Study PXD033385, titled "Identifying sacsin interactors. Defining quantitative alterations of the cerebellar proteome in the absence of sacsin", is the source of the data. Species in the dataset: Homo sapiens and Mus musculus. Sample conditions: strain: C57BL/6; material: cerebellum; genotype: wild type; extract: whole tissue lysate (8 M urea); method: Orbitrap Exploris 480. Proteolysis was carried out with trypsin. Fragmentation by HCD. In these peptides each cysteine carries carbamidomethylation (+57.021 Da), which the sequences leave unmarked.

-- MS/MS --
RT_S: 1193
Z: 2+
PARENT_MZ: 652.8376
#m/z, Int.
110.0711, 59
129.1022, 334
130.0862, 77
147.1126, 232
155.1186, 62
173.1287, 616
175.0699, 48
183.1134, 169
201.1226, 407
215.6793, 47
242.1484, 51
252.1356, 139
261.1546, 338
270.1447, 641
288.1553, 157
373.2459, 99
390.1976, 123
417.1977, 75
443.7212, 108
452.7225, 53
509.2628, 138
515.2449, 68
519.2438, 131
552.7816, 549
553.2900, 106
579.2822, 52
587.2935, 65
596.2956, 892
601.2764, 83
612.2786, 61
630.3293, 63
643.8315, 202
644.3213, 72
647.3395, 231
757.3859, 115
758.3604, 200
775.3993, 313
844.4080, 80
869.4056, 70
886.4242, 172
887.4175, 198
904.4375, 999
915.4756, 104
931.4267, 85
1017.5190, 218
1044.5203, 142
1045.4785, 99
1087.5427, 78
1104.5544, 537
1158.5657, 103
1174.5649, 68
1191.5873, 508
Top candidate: ISSIEQKEENK
ID confidence: confident, 99%
PTMs: none
Calculated mass: 1303.6620 Da
Explained intensity: 88%
Bonds covered: 10 of 10
Neutral mass: 1303.661 Da
Residues whose order the peaks leave open: none
Explained peaks: 147.1126 (y1), 261.1546 (y2), 390.1976 (y3), 519.2438 (y4), 647.3395 (y5), 775.3993 (y6), 904.4375 (y7), 452.7225 (y7²⁺), 1017.5190 (y8), 509.2628 (y8²⁺), 1104.5544 (y9), 552.7816 (y9²⁺), 1191.5873 (y10), 596.2956 (y10²⁺), 201.1226 (b2), 288.1553 (b3), 915.4756 (b8), 1044.5203 (b9), 1158.5657 (b10), 129.1022 (y1-H2O), 130.0862 (y1-NH3), 757.3859 (y6-H2O), 758.3604 (y6-NH3), 886.4242 (y7-H2O), 887.4175 (y7-NH3), 443.7212 (y7-H2O²⁺), 1174.5649 (y10-NH3), 587.2935 (y10-H2O²⁺), 183.1134 (b2-H2O), 270.1447 (b3-H2O), 173.1287 (a2), 643.8315 (p-H2O²⁺), 644.3213 (p-NH3²⁺), 175.0699 (int. SS), 417.1977 (int. SSIE), 515.2449 (int. EQKE)